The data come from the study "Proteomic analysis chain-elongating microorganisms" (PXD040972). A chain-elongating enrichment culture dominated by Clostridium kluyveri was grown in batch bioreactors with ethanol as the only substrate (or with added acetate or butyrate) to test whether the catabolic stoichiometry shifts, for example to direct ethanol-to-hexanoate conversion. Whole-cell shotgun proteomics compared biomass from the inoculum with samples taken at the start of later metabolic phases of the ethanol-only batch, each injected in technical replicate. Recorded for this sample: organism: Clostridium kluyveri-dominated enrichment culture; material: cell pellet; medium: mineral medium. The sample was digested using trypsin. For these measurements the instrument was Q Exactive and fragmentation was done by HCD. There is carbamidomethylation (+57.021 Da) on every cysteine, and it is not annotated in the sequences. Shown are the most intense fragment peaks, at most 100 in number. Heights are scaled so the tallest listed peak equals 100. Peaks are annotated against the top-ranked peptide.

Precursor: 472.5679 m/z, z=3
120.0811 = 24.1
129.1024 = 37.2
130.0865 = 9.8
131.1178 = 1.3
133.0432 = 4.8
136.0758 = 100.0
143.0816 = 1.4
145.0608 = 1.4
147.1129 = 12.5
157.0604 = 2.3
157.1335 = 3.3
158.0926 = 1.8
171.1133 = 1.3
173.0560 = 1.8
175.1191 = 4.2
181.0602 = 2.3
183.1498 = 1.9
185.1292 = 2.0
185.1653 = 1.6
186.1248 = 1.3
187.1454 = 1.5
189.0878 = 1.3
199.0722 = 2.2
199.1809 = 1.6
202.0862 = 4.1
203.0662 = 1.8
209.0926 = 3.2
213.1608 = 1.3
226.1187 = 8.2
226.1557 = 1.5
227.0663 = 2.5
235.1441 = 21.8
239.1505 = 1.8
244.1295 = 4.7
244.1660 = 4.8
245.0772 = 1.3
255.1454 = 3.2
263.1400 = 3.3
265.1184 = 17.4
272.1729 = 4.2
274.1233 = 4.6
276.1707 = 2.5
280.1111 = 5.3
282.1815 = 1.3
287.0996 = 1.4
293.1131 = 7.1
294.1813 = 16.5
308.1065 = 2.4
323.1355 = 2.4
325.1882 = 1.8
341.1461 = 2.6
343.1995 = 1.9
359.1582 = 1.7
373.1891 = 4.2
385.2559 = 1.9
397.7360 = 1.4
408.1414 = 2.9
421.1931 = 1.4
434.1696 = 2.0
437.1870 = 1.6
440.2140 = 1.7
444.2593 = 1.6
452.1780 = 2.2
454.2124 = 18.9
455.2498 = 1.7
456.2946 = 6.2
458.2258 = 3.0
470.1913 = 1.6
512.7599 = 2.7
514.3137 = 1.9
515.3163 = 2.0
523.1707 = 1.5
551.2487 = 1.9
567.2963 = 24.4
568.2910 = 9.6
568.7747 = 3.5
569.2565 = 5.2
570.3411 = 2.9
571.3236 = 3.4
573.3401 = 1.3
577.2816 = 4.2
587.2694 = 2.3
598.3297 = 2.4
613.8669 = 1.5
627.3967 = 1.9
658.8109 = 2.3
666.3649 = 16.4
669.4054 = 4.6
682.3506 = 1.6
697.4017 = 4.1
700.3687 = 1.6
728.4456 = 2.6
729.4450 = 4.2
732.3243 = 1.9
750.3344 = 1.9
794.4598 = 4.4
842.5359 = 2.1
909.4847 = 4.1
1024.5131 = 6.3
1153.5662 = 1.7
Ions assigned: y1 +K (147.1129) | y2 +F (294.1813) | y3 +C (454.2124) | y4 +L (567.2963) | y5 +V (666.3649) | y6 +K (794.4598) | y6++ (397.7360) | y7 +D (909.4847) | y7++ (455.2498) | y8 +D (1024.5131) | y8++ (512.7599) | y9 +E (1153.5662) | y9++ (577.2816) | y10++ +Y (658.8109) | b2 +VY (263.1400) | b6 (750.3344) | y1-H2O (129.1024) | y1-NH3 (130.0865) | y2-H2O (276.1707) | y3-NH3 (437.1870) | b6-H2O (732.3243) | a2 (235.1441) | VL-CO internal (185.1653) | VL internal (213.1608) | ED-H2O internal (227.0663) | DK internal (244.1295) | ED internal (245.0772) | YE-CO internal (265.1184) | LC internal (274.1233) | CF-CO internal (280.1111) | YE internal (293.1131) | CF internal (308.1065) | DKV internal (343.1995) | DDK internal (359.1582) | VLC internal (373.1891) | YED internal (408.1414) | LCF internal (421.1931) | DDKV internal (458.2258) | YEDD internal (523.1707) | Imm-F (120.0811) | Imm-C(cam) (133.0432) | Imm-Y (136.0758)
Suggested sequence: VYEDDKVLCFK (high, 99%)
Chemical formula: C64H98N14O20S
Monoisotopic mass: 1414.6803 Da
Mass error: +1.1 ppm
Share of listed intensity explained: 72%
Backbone bonds with an ion: 10 of 10
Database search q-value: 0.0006